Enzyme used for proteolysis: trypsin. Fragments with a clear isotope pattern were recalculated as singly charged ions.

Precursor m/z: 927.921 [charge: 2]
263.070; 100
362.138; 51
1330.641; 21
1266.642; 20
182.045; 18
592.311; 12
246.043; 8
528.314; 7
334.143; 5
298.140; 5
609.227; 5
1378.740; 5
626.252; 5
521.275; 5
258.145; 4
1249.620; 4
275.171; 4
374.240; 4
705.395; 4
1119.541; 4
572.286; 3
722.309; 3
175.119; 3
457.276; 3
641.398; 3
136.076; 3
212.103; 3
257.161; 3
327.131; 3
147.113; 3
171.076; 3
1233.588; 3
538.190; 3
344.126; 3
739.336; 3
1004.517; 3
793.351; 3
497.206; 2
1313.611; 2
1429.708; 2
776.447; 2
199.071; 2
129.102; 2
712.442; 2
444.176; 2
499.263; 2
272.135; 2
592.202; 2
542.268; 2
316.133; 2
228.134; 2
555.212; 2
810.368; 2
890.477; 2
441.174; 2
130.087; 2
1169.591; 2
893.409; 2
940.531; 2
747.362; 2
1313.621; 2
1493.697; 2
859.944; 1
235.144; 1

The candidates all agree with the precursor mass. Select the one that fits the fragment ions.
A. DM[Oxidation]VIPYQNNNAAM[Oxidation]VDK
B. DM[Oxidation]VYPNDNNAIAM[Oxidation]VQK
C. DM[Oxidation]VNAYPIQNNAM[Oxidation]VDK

The answer is B.

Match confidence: 99%
Interpreted peaks:
| m/z | ion |
|---|---|
| 129.102 | y1-H2O |
| 130.087 | y1-NH3 |
| 136.076 | Imm-Y |
| 147.113 | y1 |
| 199.071 | b2-CH4SO |
| 212.103 | internal-PN |
| 228.134 | internal-VQ |
| 257.161 | y2-H2O |
| 258.145 | y2-NH3 |
| 263.070 | b2 |
| 275.171 | y2 |
| 298.140 | b3-CH4SO |
| 327.131 | internal-PND |
| 334.143 | a3 |
| 344.126 | b3-H2O |
| 362.138 | b3 |
| 374.240 | y3 |
| 441.174 | internal-PNDN |
| 457.276 | y4-CH4SO |
| 521.275 | y4 |
| 528.314 | y5-CH4SO |
| 555.212 | internal-PNDNN |
| 592.311 | y5 |
| 626.252 | internal-PNDNNA |
| 641.398 | y6-CH4SO |
| 705.395 | y6 |
| 747.362 | y13^2+ |
| 890.477 | y8 |
| 1004.517 | y9 |
| 1119.541 | y10 |
| 1169.591 | y11-CH4SO |
| 1233.588 | y11 |
| 1266.642 | y12-CH4SO |
| 1313.611 | y12-NH3 |
| 1330.641 | y12 |
| 1429.708 | y13-CH4SO |
| 1493.697 | y13 |